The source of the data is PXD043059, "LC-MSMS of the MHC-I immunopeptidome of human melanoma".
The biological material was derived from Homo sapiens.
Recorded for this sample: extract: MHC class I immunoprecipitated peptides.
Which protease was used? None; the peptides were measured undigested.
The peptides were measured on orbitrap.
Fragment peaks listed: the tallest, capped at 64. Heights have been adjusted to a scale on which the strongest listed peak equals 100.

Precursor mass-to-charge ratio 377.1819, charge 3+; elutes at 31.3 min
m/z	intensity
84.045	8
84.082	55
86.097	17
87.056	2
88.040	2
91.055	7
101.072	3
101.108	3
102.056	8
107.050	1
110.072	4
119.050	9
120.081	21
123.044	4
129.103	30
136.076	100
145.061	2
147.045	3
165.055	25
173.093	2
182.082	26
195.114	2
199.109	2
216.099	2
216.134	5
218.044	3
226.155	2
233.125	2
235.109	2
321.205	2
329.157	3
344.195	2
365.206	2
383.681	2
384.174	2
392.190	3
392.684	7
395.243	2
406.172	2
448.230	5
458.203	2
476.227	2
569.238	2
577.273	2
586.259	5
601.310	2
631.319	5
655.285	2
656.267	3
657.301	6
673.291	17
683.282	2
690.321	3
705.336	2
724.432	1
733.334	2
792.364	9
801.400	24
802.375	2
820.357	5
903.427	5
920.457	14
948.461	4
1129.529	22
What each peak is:
182.082,y1
657.301,y5
329.157,y5++
216.134,b2
344.195,b3
801.400,b7
948.461,b8
199.109,b2-NH3
392.190,b7-H2O++
392.684,b7-NH3++
101.108,a1
920.457,a8
1129.529,prec
458.203,EGRD internal
476.227,GRDF internal
84.045,immonium E-H2O
84.082,immonium K-NH3
88.040,immonium D
101.072,immonium Q
102.056,immonium E
120.081,immonium F
136.076,immonium Y
Candidates:
1. KSQEGRDFY | 95%
Modifications: none | Formula: C49H72N14O17 | Precursor error: +3.4 ppm | Explained intensity: 61% | Protein: Tyrosine-protein phosphatase non-receptor type 23 (PTPN23, Q9H3S7) | Location: 671-679 | Species: Homo sapiens | Precursor neutral mass: 1128.524 Da | Residues the ladder does not order: K1-S2, G5-D7